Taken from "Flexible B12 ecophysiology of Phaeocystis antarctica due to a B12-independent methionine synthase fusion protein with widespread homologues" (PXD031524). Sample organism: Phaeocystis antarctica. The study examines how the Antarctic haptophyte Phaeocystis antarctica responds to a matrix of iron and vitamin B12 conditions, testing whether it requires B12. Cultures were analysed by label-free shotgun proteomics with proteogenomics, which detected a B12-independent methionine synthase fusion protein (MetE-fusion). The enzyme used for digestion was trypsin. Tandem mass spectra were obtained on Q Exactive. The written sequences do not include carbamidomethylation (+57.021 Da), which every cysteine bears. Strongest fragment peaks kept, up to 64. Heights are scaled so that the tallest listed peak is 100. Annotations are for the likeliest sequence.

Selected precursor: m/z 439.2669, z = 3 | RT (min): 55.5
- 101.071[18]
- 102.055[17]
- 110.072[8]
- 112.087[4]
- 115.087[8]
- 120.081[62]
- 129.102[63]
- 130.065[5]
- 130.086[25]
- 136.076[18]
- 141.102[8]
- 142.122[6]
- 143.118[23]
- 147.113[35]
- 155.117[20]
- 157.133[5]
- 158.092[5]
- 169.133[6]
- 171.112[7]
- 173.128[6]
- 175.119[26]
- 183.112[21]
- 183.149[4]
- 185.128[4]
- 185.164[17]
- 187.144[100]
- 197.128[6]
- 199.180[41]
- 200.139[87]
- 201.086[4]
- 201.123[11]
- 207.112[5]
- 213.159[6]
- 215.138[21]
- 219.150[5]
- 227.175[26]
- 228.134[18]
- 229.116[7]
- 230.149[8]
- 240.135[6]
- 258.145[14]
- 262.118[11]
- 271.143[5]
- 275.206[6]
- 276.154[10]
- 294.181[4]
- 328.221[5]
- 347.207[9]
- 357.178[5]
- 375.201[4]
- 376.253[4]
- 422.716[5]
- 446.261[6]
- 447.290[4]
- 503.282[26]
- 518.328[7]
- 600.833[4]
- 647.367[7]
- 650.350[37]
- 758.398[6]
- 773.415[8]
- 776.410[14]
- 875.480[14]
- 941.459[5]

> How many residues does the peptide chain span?
A total of 12 residues.

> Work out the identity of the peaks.
y1 +K = 147.113; y2 +K = 275.206; y3 +T = 376.253; y4 +A = 447.290; y5 +A = 518.328; y6 +E = 647.367; y7 +E = 776.410; y8 +V = 875.480; b2 +TI = 215.138; b3 +L = 328.221; y1-H2O = 129.102; y1-NH3 = 130.086; y7-H2O = 758.398; b2-H2O = 197.128; a2 = 187.144; immonium E = 102.055

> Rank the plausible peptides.
- TILLVEEAATKK [high, 99%]

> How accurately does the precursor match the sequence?
The calculated m/z equals 439.2659; accordingly, the error equals +2.3 ppm.

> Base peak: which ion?
m/z: 187.144 | Ion: a2 | Description: the first 2 residues (TI), charge 1+, minus CO

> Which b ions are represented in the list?
b2 and b3.